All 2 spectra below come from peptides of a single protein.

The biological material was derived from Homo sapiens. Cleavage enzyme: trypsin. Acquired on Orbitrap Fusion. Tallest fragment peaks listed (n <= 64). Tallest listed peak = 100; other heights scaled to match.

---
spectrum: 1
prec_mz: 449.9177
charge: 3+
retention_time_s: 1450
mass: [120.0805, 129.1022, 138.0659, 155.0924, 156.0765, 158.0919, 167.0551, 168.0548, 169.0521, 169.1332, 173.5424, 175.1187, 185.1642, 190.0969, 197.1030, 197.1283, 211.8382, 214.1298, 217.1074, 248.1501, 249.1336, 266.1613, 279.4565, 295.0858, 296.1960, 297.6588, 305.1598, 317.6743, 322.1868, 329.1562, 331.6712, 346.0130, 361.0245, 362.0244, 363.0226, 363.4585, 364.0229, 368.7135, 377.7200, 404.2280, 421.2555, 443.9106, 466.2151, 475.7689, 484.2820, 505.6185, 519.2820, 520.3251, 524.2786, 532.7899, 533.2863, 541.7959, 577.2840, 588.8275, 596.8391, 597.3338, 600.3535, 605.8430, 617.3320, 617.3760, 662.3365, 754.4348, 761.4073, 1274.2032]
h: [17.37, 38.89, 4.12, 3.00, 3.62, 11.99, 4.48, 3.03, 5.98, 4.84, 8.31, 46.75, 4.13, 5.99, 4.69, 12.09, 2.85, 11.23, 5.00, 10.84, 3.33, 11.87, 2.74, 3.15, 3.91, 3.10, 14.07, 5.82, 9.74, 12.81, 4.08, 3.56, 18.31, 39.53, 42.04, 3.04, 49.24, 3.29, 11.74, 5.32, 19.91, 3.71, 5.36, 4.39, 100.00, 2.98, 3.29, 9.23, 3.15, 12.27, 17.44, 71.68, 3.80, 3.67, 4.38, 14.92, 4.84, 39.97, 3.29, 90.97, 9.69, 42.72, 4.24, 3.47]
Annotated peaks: 120.0805 Imm-F; 158.0919 y1-NH3; 169.1332 int(PV-CO); 175.1187 y1; 197.1283 int(PV); 214.1298 int(GR); 248.1501 b2-H2O; 249.1336 b2-NH3; 266.1613 b2; 296.1960 int(PVV); 297.6588 b5²⁺; 305.1598 y2-NH3; 322.1868 y2; 329.1562 int(N(deam)GR); 377.7200 y6²⁺; 404.2280 y3-NH3; 421.2555 y3; 443.9106 parent-H2O³⁺; 466.2151 int(N(deam)GRH); 475.7689 y8-NH3²⁺; 484.2820 y8²⁺; 520.3251 y4; 533.2863 y9-NH3²⁺; 541.7959 y9²⁺; 577.2840 b5-NH3; 597.3338 y10-NH3²⁺; 600.3535 y5-NH3; 605.8430 y10²⁺; 617.3760 y5; 754.4348 y6
Candidates:
1) HKN(deam)GRHPVVFR [99%]

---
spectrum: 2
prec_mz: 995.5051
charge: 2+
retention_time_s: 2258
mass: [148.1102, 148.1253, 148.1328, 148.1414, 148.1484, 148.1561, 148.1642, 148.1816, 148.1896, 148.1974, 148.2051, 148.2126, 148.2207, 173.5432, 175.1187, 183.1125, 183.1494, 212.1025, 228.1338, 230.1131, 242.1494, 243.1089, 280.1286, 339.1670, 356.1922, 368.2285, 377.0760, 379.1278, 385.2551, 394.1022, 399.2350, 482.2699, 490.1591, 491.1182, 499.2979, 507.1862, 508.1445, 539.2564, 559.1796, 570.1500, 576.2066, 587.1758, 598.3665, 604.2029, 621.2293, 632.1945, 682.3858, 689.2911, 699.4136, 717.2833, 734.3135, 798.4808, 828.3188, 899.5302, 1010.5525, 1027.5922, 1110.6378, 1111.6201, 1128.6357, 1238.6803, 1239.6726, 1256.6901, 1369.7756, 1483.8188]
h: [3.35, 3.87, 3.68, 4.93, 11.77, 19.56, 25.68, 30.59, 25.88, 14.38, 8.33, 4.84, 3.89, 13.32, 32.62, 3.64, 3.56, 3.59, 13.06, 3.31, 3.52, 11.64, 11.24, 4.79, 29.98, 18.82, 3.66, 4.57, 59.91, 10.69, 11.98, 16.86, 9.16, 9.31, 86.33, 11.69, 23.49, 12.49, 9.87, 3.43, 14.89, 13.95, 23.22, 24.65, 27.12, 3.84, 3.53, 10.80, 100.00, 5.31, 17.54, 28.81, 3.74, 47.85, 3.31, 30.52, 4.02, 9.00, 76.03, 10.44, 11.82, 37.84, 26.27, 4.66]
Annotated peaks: 175.1187 y1; 212.1025 int(NP); 228.1338 b2; 230.1131 int(QT); 242.1494 int(LQ); 243.1089 int(NQ); 339.1670 b3-NH3; 356.1922 b3; 368.2285 y3-NH3; 379.1278 int(C(triox)NL); 385.2551 y3; 394.1022 int(NQC(triox)); 482.2699 y4-NH3; 490.1591 b4-NH3; 499.2979 y4; 507.1862 b4; 508.1445 int(NQC(triox)N); 598.3665 y5; 604.2029 b5-NH3; 621.2293 b5; 682.3858 y6-NH3; 699.4136 y6; 717.2833 b6-NH3; 734.3135 b6; 798.4808 y7; 899.5302 y8; 1010.5525 y9-NH3; 1027.5922 y9; 1128.6357 y10; 1238.6803 y11-H2O; 1239.6726 y11-NH3; 1256.6901 y11; 1369.7756 y12; 1483.8188 y13
Candidates:
1) LNQC(triox)NLQTQTVTVNPIR [90%]

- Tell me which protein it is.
  Tyrosine-protein phosphatase non-receptor type 21 (PTPN21, Q16825).

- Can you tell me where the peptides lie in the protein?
  HKNGRHPVVFR (245-255), LNQCNLQTQTVTVNPIR (306-322).

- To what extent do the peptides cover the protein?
  They cover 2% of the protein, 28 of its 1174 residues.